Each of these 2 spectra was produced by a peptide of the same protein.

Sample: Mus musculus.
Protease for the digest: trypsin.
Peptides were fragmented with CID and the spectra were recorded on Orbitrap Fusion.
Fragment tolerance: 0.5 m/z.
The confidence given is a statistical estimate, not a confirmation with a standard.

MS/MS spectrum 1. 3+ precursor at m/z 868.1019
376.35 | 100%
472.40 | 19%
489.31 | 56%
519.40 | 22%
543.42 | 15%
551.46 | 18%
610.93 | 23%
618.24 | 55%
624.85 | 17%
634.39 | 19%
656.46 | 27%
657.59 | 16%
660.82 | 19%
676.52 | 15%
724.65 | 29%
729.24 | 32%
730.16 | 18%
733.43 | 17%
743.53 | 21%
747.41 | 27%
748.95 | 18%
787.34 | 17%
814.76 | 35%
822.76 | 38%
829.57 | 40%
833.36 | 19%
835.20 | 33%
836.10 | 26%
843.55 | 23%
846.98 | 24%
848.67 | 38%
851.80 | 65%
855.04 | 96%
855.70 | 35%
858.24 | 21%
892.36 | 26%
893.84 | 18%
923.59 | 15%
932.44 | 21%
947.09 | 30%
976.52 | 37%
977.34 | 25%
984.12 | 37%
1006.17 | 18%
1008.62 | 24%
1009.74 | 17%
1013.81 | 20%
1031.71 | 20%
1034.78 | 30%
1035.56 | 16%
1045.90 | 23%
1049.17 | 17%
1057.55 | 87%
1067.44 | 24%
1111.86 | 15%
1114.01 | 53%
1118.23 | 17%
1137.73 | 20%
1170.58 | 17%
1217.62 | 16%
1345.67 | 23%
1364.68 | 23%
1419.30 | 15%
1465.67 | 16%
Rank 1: [+229.1629]-ELALSS[+79.9663]PEDLTQDFEELK[+229.1629]
Confidence in the match: 90%
Runners-up: [+229.1629]-ELALS[+79.9663]SPEDLTQDFEELK[+229.1629] 5%
Positional isomers that this scan does not fully resolve.
Assignments (first sequence): {"376.35": "y_1", "489.31": "y_2", "618.24": "y_3", "747.41": "y_4", "1137.73": "y_7", "676.52": "y_9++", "846.98": "y_12++", "543.42": "b_3", "656.46": "b_4", "743.53": "b_5", "1364.68": "b_10", "1465.67": "b_11", "733.43": "b_11++", "855.04": "b_13++", "1057.55": "b_16++", "1114.01": "b_17++", "892.36": "b_6-H2O", "984.12": "b_15-H2O++", "1008.62": "b_16-H3PO4++", "472.40": "b_2 or y_2-NH3", "835.20": "precursor-H3PO4+++"}

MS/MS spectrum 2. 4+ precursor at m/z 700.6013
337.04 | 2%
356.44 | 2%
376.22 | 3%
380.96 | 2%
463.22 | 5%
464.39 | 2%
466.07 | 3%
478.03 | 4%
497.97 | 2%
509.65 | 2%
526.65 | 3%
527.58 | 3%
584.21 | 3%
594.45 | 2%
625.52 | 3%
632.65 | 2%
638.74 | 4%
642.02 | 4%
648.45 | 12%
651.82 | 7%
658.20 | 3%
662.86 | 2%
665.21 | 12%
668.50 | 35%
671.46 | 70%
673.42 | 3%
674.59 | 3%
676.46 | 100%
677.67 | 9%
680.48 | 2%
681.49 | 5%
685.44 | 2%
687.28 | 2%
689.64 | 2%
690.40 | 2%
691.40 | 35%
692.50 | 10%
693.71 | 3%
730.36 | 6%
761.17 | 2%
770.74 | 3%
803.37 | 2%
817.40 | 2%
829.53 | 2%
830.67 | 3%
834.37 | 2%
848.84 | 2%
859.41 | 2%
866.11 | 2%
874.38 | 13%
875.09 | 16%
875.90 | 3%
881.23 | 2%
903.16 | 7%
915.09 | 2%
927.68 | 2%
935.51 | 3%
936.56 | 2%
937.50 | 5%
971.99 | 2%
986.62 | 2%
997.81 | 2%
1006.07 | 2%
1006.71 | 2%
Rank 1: [+229.1629]-STPSQVTSEEK[+229.1629]DGHS[+79.9663]PMSK[+229.1629]
Confidence in the match: 99%
Assignments: {"376.22": "y_1", "463.22": "y_2", "691.40": "y_4", "935.51": "y_12++", "730.36": "b_5", "829.53": "b_6", "874.38": "b_12++", "903.16": "b_13++", "648.45": "b_14+++", "673.42": "y_4-H2O", "671.46": "b_15-H3PO4+++", "676.46": "precursor-H3PO4++++", "464.39": "y_2 iso1", "692.50": "y_4 iso1"}

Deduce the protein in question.
Microtubule-associated protein 1A (Map1a, Q9QYR6).